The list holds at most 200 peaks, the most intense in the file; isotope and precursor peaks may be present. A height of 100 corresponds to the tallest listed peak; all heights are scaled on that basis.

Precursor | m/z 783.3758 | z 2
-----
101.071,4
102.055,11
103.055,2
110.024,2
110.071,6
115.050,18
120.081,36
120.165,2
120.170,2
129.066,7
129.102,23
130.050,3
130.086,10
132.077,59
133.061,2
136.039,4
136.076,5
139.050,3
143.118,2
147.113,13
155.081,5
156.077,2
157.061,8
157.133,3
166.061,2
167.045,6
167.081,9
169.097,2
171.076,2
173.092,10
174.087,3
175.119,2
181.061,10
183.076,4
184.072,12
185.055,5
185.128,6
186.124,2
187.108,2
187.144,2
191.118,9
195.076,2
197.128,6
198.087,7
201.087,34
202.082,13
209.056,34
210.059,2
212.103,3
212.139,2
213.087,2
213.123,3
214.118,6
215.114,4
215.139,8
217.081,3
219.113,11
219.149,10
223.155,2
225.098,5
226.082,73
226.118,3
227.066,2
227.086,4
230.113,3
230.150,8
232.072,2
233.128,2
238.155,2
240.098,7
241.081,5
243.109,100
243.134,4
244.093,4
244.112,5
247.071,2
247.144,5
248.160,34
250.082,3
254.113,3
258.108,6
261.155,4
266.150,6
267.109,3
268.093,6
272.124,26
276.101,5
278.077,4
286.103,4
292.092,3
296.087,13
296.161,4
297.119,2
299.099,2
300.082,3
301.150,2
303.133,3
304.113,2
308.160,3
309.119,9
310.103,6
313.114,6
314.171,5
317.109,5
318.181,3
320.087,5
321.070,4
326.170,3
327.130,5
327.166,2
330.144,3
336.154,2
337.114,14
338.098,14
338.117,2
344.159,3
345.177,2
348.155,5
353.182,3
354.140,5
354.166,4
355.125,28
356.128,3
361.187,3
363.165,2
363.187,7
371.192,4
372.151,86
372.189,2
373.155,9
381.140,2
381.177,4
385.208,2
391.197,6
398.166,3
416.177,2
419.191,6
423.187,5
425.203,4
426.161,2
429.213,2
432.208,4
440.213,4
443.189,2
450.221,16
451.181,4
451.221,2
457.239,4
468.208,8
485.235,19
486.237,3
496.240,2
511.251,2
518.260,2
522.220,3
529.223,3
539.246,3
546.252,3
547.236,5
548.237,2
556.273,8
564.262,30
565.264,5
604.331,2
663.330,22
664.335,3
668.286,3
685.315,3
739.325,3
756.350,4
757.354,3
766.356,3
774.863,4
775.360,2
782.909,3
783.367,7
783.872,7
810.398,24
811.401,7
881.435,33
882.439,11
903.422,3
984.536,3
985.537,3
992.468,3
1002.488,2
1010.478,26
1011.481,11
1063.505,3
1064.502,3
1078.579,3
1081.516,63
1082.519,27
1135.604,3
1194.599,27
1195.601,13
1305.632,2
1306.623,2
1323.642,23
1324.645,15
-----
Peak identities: Q immonium = 101.071; E immonium = 102.055; F immonium = 120.081; y1-H2O = 129.102; y1-NH3 = 130.086; y1 = 147.113; int(IA-CO) = 157.133; int(AE-CO) = 173.092; int(NS-CO) = 174.087; int(AE-H2O) = 183.076; int(NS-H2O) = 184.072; int(IA) = 185.128; int(VN-CO) = 186.124; int(AF-CO) = 191.118; int(AE) = 201.087; int(NS) = 202.082; int(VN) = 214.118; a2 = 215.114; int(EI-CO) = 215.139; int(DT) = 217.081; int(AF) = 219.113; int(FV-CO) = 219.149; b2-H2O = 225.098; b2-NH3 = 226.082; b2-NH3 iso1 = 227.086; int(QE-CO) = 230.113; y2-H2O = 230.150; int(QE-H2O) = 240.098; b2 = 243.109; int(EI) = 243.134; b2 iso1 = 244.112; int(FV) = 247.144; y2 = 248.160; int(AEA-H2O) = 254.113; int(QE) = 258.108; int(AEA) = 272.124; int(SDT-H2O) = 286.103; int(EIA-H2O) = 296.161; int(NSD-H2O) = 299.099; int(VNS) = 301.150; int(SDT) = 304.113; int(EIA) = 314.171; int(NSD) = 317.109; int(AFV) = 318.181; int(EAF-H2O) = 330.144; a3 = 344.159; y3-H2O = 345.177; int(EAF) = 348.155; int(QEI-H2O) = 353.182; b3-H2O = 354.140; b3-NH3 = 355.125; b3-NH3 iso1 = 356.128; int(FVN) = 361.187; y3 = 363.187; int(QEI) = 371.192; b3 = 372.151; b3 iso1 = 373.155; int(IAEA) = 385.208; int(VNSD) = 416.177; int(AEAF) = 419.191; y4-H2O = 432.208; y4 = 450.221; y4 iso1 = 451.221; a4 = 457.239; b4-NH3 = 468.208; b4 = 485.235; b4 iso1 = 486.237; b5-NH3 = 539.246; y5-H2O = 546.252; y5-NH3 = 547.236; y5-NH3 iso1 = 548.237; b5 = 556.273; y5 = 564.262; y5 iso1 = 565.264; y6 = 663.330; y6 iso1 = 664.335; b6-NH3 = 668.286; b6 = 685.315; b7-NH3 = 739.325; b7 = 756.350; b7 iso1 = 757.354; p-NH3++ = 774.863; p-NH3++ iso1 = 775.360; y7 = 810.398; y7 iso1 = 811.401; y8 = 881.435; y8 iso1 = 882.439; b8 = 903.422; y9-H2O = 992.468; b9 = 1002.488; y9 = 1010.478; y9 iso1 = 1011.481; y10-H2O = 1063.505; y10-H2O iso1 = 1064.502; y10 = 1081.516; y10 iso1 = 1082.519; y11 = 1194.599; y11 iso1 = 1195.601; y12-H2O = 1305.632; y12 = 1323.642; y12 iso1 = 1324.645
Leading candidate: NQEIAEAFVNSDTK [near certain]
Modifications: none; Elemental formula: C66H104N18O26; Error: +0.1 ppm; Backbone bonds with an ion: 12 of 13; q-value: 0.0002; Protein match: Bm2762, isoform a (bma-ssb-1, A0A0K0J7C2); Residues: 209-222; Measured neutral mass: 1564.737 Da; Order not shown by the fragments: N1-Q2

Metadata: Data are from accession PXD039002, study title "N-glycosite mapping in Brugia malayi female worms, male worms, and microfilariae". The sample originates from Brugia malayi. Sample conditions: material: microfilariae; time: microfilariae; treatment: PNGase F deglycosylation in 18O water; extract: total tryptic peptides (no enrichment). Enzymatic digestion was performed using trypsin. Spectra were acquired by HCD fragmentation; the instrument was Q Exactive.